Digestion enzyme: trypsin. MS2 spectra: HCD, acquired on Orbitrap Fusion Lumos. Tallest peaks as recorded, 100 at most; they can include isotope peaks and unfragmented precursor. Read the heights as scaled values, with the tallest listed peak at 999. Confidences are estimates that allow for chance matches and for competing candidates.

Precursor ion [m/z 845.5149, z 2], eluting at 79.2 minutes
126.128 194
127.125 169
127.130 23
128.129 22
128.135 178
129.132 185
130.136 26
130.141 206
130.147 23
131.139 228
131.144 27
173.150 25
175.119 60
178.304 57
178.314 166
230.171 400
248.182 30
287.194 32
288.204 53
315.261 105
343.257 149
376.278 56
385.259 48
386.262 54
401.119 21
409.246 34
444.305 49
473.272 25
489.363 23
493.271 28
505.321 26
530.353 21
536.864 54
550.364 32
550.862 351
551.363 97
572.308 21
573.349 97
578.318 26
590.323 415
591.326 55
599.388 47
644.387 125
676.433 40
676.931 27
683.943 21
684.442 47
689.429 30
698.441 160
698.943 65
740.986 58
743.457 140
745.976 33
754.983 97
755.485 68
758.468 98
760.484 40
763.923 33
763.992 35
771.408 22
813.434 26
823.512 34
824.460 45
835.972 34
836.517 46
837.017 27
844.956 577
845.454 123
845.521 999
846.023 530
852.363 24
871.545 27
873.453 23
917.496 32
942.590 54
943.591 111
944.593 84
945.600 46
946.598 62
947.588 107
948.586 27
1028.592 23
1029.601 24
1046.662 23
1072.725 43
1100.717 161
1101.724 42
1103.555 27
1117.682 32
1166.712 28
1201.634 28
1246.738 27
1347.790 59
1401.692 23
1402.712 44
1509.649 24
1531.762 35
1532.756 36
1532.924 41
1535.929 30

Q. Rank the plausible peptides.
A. {"(tmt)-ITEAVK(tmt)PPTLY": "high"}

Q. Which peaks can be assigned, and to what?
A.
493.271 y4
590.323 y5
947.588 y6
1046.662 y7
1117.682 y8
1246.738 y9
1347.790 y10
343.257 b1
444.305 b2
573.349 b3
644.387 b4
743.457 b5
1100.717 b6
550.862 b6²⁺
599.388 b7²⁺
698.441 b9²⁺
754.983 b10²⁺
572.308 y5-H2O
689.429 b9-H2O²⁺
745.976 b10-H2O²⁺
315.261 a1
1072.725 a6
836.517 precursor-H2O²⁺
845.521 precursor²⁺
409.246 PPTL internal
230.171 intact tag
126.128 tag reporter
127.125 tag reporter
127.130 tag reporter
128.129 tag reporter
128.135 tag reporter
129.132 tag reporter
130.136 tag reporter
130.141 tag reporter
130.147 tag reporter
131.139 tag reporter
131.144 tag reporter
551.363 b6²⁺ 13C
591.326 y5 13C
698.943 b9²⁺ 13C
755.485 b10²⁺ 13C
837.017 precursor-H2O²⁺ 13C
846.023 precursor²⁺ 13C
948.586 y6 13C
1101.724 b6 13C

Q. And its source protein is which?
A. Eukaryotic translation initiation factor 3 subunit C (TIF3C1, O49160), residues 99 to 109 (not unique: other genes encoding it, 3).

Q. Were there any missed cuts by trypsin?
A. Missed cleavages: none.

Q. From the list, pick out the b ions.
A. b1, b2, b3, b4, b5, b6, b7, b9 and b10.

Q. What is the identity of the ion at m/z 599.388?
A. The signal at m/z 599.388 corresponds to b7²⁺, namely the first 7 residues (ITEAVKP), charge 2+.